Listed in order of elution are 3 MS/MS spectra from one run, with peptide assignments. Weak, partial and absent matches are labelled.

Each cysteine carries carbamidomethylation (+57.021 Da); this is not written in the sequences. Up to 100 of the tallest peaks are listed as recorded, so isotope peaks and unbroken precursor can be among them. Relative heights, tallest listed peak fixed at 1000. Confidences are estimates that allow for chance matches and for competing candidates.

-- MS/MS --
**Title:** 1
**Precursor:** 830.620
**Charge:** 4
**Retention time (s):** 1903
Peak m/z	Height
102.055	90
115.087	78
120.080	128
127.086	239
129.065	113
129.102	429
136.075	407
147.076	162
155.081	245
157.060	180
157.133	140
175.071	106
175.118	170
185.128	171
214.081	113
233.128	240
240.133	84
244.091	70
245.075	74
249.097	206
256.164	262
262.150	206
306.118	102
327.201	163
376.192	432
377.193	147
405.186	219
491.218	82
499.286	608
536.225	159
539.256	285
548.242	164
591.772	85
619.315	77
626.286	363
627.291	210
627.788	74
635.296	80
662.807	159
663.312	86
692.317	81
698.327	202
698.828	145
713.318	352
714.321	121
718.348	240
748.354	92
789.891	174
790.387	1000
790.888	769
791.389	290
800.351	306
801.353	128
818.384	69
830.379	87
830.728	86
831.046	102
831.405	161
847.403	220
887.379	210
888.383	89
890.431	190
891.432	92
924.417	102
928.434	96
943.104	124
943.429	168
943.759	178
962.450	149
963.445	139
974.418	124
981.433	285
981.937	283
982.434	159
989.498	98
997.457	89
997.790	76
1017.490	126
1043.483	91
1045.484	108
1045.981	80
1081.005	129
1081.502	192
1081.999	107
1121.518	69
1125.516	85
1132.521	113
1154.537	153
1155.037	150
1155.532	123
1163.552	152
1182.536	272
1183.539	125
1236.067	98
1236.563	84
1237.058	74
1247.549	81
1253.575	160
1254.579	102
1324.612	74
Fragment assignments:
120.080: immonium F
136.075: immonium Y
147.076: a2
157.060: b2-H2O
175.071: b2
175.118: y1
214.081: b3-H2O
244.091: int. GGQ[Deamidated]
376.192: y4
377.193: y4 isotope
539.256: y5
626.286: y6
627.291: y6 isotope
713.318: y7
714.321: y7 isotope
800.351: y8
801.353: y8 isotope
887.379: y9
888.383: y9 isotope
924.417: y28 3+
974.418: y10
981.433: y20 2+
981.937: y20 2+ isotope
982.434: y20 2+ 2nd isotope
1045.484: y21 2+
1045.981: y21 2+ isotope
1081.005: y22 2+
1081.502: y22 2+ isotope
1081.999: y22 2+ 2nd isotope
1154.537: y23 2+
1155.037: y23 2+ isotope
1155.532: y23 2+ 2nd isotope
1236.067: y24 2+
1236.563: y24 2+ isotope
1237.058: y24 2+ 2nd isotope
Proposed peptide: SSGPYGGGGQ[Deamidated]YFAKPQNQGGYGVSSSSSSYGSGR
Certainty: 0.45
Alternatives: SSGPYGGGGQYFAKPQNQGGYGVSSSSSSYGSGR with an M+1 precursor [0.40]
The extra dalton could be deamidation or an isotope peak.
Neutral mass: 3318.451 Da

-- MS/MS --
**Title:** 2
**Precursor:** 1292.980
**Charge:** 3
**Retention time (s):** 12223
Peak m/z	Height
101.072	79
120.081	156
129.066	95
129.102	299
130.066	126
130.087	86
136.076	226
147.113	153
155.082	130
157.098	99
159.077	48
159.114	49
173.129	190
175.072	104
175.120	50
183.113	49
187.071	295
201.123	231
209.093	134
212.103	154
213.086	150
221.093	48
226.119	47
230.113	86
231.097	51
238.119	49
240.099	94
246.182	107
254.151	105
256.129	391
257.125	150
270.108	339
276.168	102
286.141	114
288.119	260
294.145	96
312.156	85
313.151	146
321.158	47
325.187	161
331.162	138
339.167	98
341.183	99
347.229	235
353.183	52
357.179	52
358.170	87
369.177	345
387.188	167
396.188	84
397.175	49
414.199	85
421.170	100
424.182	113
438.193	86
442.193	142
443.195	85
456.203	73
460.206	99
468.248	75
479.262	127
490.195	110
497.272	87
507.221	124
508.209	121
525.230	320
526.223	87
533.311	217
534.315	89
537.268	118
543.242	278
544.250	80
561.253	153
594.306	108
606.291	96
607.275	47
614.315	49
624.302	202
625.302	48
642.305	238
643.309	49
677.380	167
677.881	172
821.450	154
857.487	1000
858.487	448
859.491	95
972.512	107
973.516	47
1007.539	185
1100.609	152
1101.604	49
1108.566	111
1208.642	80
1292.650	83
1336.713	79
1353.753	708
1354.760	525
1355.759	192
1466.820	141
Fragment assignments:
101.072: immonium Q
129.102: y1-H2O
130.087: y1-NH3
136.076: immonium Y
147.113: y1
175.072: b2
246.182: y2
254.151: int. PGV
256.129: b3-H2O
270.108: int. GET-H2O
286.141: int. VGE
288.119: int. GET
313.151: b4-H2O
325.187: int. PNL
331.162: b4
341.183: int. KDP
347.229: y3
358.170: int. TQQ
387.188: int. VGET
442.193: b5-H2O
443.195: b5-H2O isotope
460.206: b5
497.272: int. PGVKD
533.311: y4
534.315: y4 isotope
543.242: b6-H2O
544.250: b6-H2O isotope
561.253: b6
642.305: b7-H2O
643.309: b7-H2O isotope
677.380: y12 2+
677.881: y12 2+ isotope
857.487: y7
858.487: y7 isotope
859.491: y7 2nd isotope
972.512: y8
973.516: y8 isotope
1100.609: y9
1101.604: y9 isotope
1292.650: p 3+
1336.713: y12-NH3
1353.753: y12
1354.760: y12 isotope
1355.759: y12 2nd isotope
1466.820: y13
Proposed peptide: SSVGETVYGGSDELSDDITQQQLLPGVKDPNLWTVK with an M+1 precursor
Certainty: 0.90
Alternatives: none
Calculated mass: 3874.9113 Da | Explained intensity: 59% | Backbone bonds with an ion: 13 of 35 | Neutral mass: 3875.918 Da (M+1 peak)

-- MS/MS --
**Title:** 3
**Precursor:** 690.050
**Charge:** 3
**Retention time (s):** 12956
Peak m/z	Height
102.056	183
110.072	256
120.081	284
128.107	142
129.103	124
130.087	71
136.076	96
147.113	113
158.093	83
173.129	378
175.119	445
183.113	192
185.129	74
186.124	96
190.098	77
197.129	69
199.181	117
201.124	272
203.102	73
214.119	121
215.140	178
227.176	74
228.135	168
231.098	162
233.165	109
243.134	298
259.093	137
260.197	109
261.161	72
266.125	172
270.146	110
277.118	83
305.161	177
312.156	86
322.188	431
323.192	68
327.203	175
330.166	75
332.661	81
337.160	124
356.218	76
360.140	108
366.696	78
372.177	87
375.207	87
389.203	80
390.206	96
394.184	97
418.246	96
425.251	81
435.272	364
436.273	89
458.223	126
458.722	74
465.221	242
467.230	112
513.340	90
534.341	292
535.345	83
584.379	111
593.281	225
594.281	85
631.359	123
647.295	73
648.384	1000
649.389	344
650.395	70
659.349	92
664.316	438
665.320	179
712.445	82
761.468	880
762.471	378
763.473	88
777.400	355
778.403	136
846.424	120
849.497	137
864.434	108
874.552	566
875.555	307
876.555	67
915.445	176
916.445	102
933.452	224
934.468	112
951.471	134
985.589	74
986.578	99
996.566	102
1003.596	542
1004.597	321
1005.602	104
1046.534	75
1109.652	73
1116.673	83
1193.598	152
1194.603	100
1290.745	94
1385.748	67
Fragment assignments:
102.056: immonium E
110.072: immonium H
120.081: immonium F
158.093: y1-NH3
173.129: int. LS-CO
175.119: y1
183.113: int. LS-H2O
185.129: int. AL
186.124: int. NV-CO
199.181: int. LL-CO
201.124: int. LS
214.119: int. NV
215.140: int. LE-CO
227.176: int. LL
228.135: int. LN
233.165: int. LF-CO
243.134: int. LE
261.161: int. LF
266.125: int. QH
305.161: y2-NH3
312.156: int. SLE-H2O
322.188: y2
323.192: y2 isotope
327.203: int. LNV
330.166: int. SLE
332.661: b6 2+
337.160: b3
356.218: int. LEL
389.203: b7 2+
394.184: int. QHQ
418.246: y3-NH3
435.272: y3
436.273: y3 isotope
465.221: b4
467.230: b9-H2O 2+
534.341: y4
535.345: y4 isotope
593.281: b5
594.281: b5 isotope
631.359: y5-NH3
647.295: b6-NH3
648.384: y5
649.389: y5 isotope
650.395: y5 2nd isotope
664.316: b6
665.320: b6 isotope
761.468: y6
762.471: y6 isotope
763.473: y6 2nd isotope
777.400: b7
778.403: b7 isotope
846.424: b8-H2O
864.434: b8
874.552: y7
875.555: y7 isotope
876.555: y7 2nd isotope
933.452: b9-H2O
951.471: b9
985.589: y8-H2O
1003.596: y8
1004.597: y8 isotope
1005.602: y8 2nd isotope
1046.534: b10-H2O
1116.673: y9
1193.598: b11
1194.603: b11 isotope
1290.745: y11
Proposed peptide: AQHQQALSSLELLNVLFR with an M+1 precursor
Certainty: 0.90
Alternatives: none
Calculated mass: 2066.1273 Da | Explained intensity: 80% | Backbone bonds with an ion: 15 of 17 | Neutral mass: 2067.128 Da (M+1 peak)

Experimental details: The sample originates from Homo sapiens. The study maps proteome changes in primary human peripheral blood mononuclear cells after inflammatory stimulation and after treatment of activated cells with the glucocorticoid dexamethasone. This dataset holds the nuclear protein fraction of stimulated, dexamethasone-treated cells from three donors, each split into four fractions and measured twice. Enzymatic digestion was performed using trypsin. Fragmentation mode: HCD.